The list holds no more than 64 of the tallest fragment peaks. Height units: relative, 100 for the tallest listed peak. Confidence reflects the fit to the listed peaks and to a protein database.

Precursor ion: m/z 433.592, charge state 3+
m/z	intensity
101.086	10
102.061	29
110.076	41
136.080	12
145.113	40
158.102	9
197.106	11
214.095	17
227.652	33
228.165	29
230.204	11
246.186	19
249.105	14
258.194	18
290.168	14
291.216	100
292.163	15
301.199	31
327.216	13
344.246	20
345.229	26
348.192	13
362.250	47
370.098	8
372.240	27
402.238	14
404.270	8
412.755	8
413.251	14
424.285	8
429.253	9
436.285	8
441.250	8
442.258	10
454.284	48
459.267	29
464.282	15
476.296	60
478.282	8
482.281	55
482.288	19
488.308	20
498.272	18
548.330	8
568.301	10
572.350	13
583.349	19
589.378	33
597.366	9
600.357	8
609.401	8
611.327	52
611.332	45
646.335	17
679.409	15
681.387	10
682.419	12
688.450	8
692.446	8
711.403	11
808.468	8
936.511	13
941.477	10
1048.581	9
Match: (itraq4)-ISHEVLNAK(itraq4)
ID confidence: confident, 99%
Modifications: an iTRAQ 4-plex tag on the N-terminus and an iTRAQ 4-plex tag on K9
Backbone bonds with an ion: 8 of 8
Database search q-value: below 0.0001
From protein: Protein translocase subunit SecA (secA, B5ELD9)
Protein's organism: Acidithiobacillus ferrooxidans
Order not shown by the fragments: none
Annotated peaks: b1 = 258.194 | y1 = 291.216 | b2-18 = 327.216 | b2 = 345.229 | y2 = 362.250 | a3 = 454.284 | y3-17 = 459.267 | b3-18 = 464.282 | y3 = 476.296 | b3 = 482.281 | y4-17 = 572.350 | y4 = 589.378 | b4 = 611.327 | y5 = 688.450

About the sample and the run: Sample: Acidithiobacillus ferrooxidans ATCC 53993. The study asks how the biomining acidophile Acidithiobacillus ferrooxidans ATCC 53993 copes with high cadmium concentrations. Cells grown without cadmium, cells adapted to 100 mM CdSO4 and cells given a 60 min shock in 75 mM CdSO4 were compared by iTRAQ 4-plex quantitative proteomics. The three labelled samples were pooled into one mix, which was injected three times as technical replicates. The protease used was trypsin. Acquisition instrument: TripleTOF 5600.